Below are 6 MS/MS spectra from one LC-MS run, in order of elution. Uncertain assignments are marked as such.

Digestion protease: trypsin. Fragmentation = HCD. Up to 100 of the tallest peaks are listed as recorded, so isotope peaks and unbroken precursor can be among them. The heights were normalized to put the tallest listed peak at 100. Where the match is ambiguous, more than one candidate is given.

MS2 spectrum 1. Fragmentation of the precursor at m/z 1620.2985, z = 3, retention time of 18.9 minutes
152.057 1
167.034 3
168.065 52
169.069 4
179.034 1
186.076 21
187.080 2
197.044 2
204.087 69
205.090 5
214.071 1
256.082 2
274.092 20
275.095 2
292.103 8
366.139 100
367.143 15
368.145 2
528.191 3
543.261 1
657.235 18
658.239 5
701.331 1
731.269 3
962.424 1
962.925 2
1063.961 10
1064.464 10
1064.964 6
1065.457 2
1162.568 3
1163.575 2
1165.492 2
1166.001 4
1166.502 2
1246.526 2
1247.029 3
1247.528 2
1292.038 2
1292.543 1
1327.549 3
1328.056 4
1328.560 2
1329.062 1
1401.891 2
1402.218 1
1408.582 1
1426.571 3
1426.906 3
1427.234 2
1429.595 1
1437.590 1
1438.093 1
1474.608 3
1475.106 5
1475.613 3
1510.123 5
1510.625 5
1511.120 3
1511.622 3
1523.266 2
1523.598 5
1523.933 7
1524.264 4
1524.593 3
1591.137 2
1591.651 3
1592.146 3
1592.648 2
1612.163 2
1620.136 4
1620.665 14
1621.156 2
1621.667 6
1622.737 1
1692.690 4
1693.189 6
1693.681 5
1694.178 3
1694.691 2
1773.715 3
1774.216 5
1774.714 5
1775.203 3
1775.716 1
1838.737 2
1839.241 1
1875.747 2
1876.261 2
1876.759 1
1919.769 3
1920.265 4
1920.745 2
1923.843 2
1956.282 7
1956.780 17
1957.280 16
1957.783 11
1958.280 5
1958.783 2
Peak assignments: nothing assigned
Peptide: not identified

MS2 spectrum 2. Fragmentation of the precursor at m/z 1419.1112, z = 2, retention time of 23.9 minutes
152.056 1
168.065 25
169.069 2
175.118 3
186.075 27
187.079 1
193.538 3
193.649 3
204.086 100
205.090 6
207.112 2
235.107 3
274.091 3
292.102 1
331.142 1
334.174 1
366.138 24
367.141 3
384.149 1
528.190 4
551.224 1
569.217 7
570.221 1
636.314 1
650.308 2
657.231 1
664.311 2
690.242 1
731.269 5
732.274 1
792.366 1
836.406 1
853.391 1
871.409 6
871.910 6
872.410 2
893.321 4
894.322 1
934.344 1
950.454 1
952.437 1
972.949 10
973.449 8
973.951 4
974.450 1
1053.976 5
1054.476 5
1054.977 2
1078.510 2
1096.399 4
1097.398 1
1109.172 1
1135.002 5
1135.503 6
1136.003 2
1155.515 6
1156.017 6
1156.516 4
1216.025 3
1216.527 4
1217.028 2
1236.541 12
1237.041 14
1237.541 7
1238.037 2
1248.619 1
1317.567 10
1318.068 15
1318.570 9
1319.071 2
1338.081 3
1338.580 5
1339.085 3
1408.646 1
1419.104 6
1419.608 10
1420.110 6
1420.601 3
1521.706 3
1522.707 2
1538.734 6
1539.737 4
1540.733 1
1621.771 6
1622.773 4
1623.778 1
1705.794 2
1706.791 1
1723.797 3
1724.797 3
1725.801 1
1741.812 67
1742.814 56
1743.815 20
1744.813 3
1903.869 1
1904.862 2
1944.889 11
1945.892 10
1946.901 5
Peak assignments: oxonium HexNAc-2H2O at 168.065 | oxonium HexNAc-2H2O M+1 at 169.069 | y1+ at 175.118 | oxonium HexNAc-H2O at 186.075 | oxonium HexNAc-H2O M+1 at 187.079 | oxonium HexNAc at 204.086 | oxonium HexNAc M+1 at 205.090 | a2+ at 207.112 | b2+ at 235.107 | internal C(cam)GI at 331.142 | b3+ at 334.174 | oxonium HexHexNAc at 366.138 | oxonium HexHexNAc M+1 at 367.141 | oxonium Hex2HexNAc at 528.190 | b5+ at 551.224 | a6+ at 636.314 | b6+ at 664.311 | Y1++ at 871.409 | Y1++ M+1 at 871.910 | Y1++ M+2 at 872.410 | Y2++ at 972.949 | Y2++ M+1 at 973.449 | Y2++ M+2 at 973.951 | Y2++ M+3 at 974.450 | Y3++ at 1053.976 | Y3++ M+1 at 1054.476 | Y3++ M+2 at 1054.977 | Y4++ at 1135.002 | Y4++ M+1 at 1135.503 | Y4++ M+2 at 1136.003 | Y5++ at 1216.025 | Y5++ M+1 at 1216.527 | Y5++ M+2 at 1217.028 | parent++ at 1419.104 | parent++ M+1 at 1419.608 | parent++ M+2 at 1420.110 | parent++ M+3 at 1420.601 | Y0+ at 1538.734 | Y0+ M+1 at 1539.737 | Y0+ M+2 at 1540.733 | Y1+ at 1741.812 | Y1+ M+1 at 1742.814 | Y1+ M+2 at 1743.815 | Y1+ M+3 at 1744.813 | Y2+ at 1944.889 | Y2+ M+1 at 1945.892 | Y2+ M+2 at 1946.901
Peptide: AYVC(cam)GIQNSVSANR, glycosylated (about 1298 Da of glycan, composition uncertain)
Conf.: 0.90

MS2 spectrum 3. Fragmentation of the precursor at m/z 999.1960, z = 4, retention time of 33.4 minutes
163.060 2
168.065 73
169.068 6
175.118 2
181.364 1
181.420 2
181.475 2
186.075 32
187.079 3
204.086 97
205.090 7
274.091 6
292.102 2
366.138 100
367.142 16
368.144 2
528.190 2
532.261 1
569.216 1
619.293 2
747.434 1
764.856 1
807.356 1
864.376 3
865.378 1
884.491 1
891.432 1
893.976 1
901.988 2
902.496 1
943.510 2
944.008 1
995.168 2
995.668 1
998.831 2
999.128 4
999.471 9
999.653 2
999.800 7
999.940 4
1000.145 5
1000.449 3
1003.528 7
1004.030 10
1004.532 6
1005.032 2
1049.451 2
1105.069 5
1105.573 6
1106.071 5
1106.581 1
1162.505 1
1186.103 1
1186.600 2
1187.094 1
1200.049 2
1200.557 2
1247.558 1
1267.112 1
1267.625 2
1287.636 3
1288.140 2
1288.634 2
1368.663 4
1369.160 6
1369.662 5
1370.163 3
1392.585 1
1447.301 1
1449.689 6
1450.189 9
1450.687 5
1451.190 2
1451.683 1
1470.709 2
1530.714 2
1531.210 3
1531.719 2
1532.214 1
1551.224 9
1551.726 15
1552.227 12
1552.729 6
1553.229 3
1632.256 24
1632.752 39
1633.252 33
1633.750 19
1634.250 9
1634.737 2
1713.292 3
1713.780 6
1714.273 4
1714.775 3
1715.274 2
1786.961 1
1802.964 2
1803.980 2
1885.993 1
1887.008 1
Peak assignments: oxonium HexNAc-2H2O at 168.065 | oxonium HexNAc-2H2O M+1 at 169.068 | y1+ at 175.118 | oxonium HexNAc-H2O at 186.075 | oxonium HexNAc-H2O M+1 at 187.079 | oxonium HexNAc at 204.086 | oxonium HexNAc M+1 at 205.090 | oxonium HexHexNAc at 366.138 | oxonium HexHexNAc M+1 at 367.142 | oxonium HexHexNAc M+2 at 368.144 | oxonium Hex2HexNAc at 528.190 | y7+ at 747.434 | y8+ at 884.491 | Y0++ at 901.988 | Y0++ M+1 at 902.496 | Y1++ at 1003.528 | Y1++ M+1 at 1004.030 | Y1++ M+2 at 1004.532 | Y1++ M+3 at 1005.032 | Y2++ at 1105.069 | Y2++ M+1 at 1105.573 | Y2++ M+2 at 1106.071 | Y2++ M+3 at 1106.581 | Y3++ at 1186.103 | Y3++ M+1 at 1186.600 | Y3++ M+2 at 1187.094 | Y4++ at 1267.112 | Y0+ at 1802.964 | Y0+ M+1 at 1803.980
Peptide: SVTLQIYNHSLTLSAR carrying about 2191 Da of N-glycan of unsettled composition
Conf.: 0.90

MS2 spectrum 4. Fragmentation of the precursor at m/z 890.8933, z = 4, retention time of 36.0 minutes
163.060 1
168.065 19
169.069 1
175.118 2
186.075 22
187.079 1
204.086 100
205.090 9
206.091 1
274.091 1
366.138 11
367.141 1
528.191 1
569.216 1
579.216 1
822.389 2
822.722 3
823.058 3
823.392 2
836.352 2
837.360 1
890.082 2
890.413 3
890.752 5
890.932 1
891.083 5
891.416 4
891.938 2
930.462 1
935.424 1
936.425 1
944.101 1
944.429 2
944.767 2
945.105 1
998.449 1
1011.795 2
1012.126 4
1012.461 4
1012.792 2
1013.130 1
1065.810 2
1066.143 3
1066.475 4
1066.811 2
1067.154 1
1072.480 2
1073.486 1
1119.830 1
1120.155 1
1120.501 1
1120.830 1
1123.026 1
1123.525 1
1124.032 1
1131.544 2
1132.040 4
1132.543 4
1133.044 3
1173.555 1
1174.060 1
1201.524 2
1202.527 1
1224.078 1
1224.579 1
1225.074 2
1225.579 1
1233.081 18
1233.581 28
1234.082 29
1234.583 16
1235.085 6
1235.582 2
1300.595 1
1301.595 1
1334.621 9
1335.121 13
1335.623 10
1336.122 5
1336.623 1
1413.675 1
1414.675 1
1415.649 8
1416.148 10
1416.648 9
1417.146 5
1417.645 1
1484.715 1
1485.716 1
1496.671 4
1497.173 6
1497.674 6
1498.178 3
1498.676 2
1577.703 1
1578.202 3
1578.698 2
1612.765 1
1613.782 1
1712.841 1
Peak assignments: oxonium HexNAc-2H2O at 168.065 | oxonium HexNAc-2H2O M+1 at 169.069 | y1+ at 175.118 | oxonium HexNAc-H2O at 186.075 | oxonium HexNAc-H2O M+1 at 187.079 | oxonium HexNAc at 204.086 | oxonium HexNAc M+1 at 205.090 | oxonium HexNAc M+2 at 206.091 | oxonium HexHexNAc at 366.138 | oxonium HexHexNAc M+1 at 367.141 | y4+ at 579.216 | Y1+++ at 822.389 | Y1+++ M+1 at 822.722 | Y1+++ M+2 at 823.058 | Y1+++ M+3 at 823.392 | y6+ at 836.352 | y6+ M+1 at 837.360 | y7+ at 935.424 | y7+ M+1 at 936.425 | Y3+++ at 944.101 | Y3+++ M+1 at 944.429 | Y3+++ M+2 at 944.767 | Y3+++ M+3 at 945.105 | y8+ at 1072.480 | y8+ M+1 at 1073.486 | Y0++ at 1131.544 | Y0++ M+1 at 1132.040 | Y0++ M+2 at 1132.543 | Y0++ M+3 at 1133.044 | y9+ at 1201.524 | y9+ M+1 at 1202.527 | Y1++ at 1233.081 | Y1++ M+1 at 1233.581 | Y1++ M+2 at 1234.082 | Y1++ M+3 at 1234.583 | y10+ at 1300.595 | y10+ M+1 at 1301.595 | Y2++ at 1334.621 | Y2++ M+1 at 1335.121 | Y2++ M+2 at 1335.623 | Y2++ M+3 at 1336.122 | y11+ at 1413.675 | y11+ M+1 at 1414.675 | Y3++ at 1415.649 | Y3++ M+1 at 1416.148 | Y3++ M+2 at 1416.648 | Y3++ M+3 at 1417.146 | y12+ at 1484.715 | y12+ M+1 at 1485.716 | Y4++ at 1496.671 | Y4++ M+1 at 1497.173 | Y4++ M+2 at 1497.674 | Y4++ M+3 at 1498.178 | Y5++ at 1577.703 | Y5++ M+1 at 1578.202 | Y5++ M+2 at 1578.698 | y13+ at 1612.765 | y13+ M+1 at 1613.782
Peptide: TN(HexNAc4Hex3)STFVQALVEHVKEEC(cam)DR
Conf.: 0.90

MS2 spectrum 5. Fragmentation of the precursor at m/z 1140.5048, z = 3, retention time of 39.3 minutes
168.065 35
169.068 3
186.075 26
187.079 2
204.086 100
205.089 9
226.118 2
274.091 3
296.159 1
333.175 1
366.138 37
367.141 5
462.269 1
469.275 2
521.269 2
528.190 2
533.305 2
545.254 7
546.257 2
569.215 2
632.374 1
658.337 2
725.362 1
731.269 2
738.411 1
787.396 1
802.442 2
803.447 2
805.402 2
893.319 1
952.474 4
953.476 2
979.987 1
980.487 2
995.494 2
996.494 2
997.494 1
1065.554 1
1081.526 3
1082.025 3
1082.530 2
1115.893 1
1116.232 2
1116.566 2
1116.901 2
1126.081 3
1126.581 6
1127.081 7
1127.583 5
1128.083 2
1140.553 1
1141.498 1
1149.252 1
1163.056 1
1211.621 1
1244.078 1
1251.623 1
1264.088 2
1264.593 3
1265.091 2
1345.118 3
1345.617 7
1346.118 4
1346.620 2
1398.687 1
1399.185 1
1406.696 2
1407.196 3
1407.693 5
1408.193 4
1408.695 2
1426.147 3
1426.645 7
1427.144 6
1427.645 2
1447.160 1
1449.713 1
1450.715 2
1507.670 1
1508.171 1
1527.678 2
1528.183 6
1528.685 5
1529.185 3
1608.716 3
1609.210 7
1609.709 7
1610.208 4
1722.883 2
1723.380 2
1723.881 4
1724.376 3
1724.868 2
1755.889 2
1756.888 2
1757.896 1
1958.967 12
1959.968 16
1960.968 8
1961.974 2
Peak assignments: oxonium HexNAc-2H2O at 168.065 | oxonium HexNAc-2H2O M+1 at 169.068 | oxonium HexNAc-H2O at 186.075 | oxonium HexNAc-H2O M+1 at 187.079 | oxonium HexNAc at 204.086 | oxonium HexNAc M+1 at 205.089 | y3+ at 333.175 | oxonium HexHexNAc at 366.138 | oxonium HexHexNAc M+1 at 367.141 | oxonium Hex2HexNAc at 528.190 | y5+ at 545.254 | y5+ M+1 at 546.257 | y6+ at 658.337 | b8-NH3+ at 787.396 | y7+ at 805.402 | y8+ at 952.474 | y8+ M+1 at 953.476 | Y1++ at 979.987 | Y1++ M+1 at 980.487 | y9+ at 1065.554 | b10-NH3+ at 1081.526 | b10-NH3+ M+1 at 1082.530 | b13-NH3+ at 1406.696 | Y0+ at 1755.889 | Y0+ M+1 at 1756.888 | Y0+ M+2 at 1757.896 | Y1+ at 1958.967 | Y1+ M+1 at 1959.968 | Y1+ M+2 at 1960.968 | Y1+ M+3 at 1961.974
Peptide: YLGNATAIFFLPDEGK, glycosylated (about 1664 Da of glycan, composition uncertain)
Conf.: 0.90

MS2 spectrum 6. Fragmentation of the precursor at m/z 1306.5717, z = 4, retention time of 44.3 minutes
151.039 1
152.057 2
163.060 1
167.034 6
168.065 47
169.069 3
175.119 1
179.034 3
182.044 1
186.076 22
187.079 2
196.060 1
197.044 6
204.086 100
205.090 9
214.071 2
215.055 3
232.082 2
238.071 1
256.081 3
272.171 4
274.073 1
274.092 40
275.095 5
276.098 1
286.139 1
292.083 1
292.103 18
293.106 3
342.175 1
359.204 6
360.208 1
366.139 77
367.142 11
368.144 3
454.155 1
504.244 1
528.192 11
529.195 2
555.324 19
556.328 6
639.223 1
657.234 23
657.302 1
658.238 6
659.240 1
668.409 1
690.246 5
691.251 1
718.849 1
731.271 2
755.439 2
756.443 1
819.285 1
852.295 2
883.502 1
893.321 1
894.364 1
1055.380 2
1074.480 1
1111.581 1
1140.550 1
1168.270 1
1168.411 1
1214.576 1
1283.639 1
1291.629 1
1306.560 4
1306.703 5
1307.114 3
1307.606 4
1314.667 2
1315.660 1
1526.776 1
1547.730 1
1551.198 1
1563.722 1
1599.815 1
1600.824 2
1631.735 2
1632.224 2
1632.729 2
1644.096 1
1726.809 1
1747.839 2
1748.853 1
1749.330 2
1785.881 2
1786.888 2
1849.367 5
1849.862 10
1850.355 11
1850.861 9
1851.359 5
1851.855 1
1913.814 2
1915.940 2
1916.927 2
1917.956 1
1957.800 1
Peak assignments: nothing assigned
Peptide: unidentified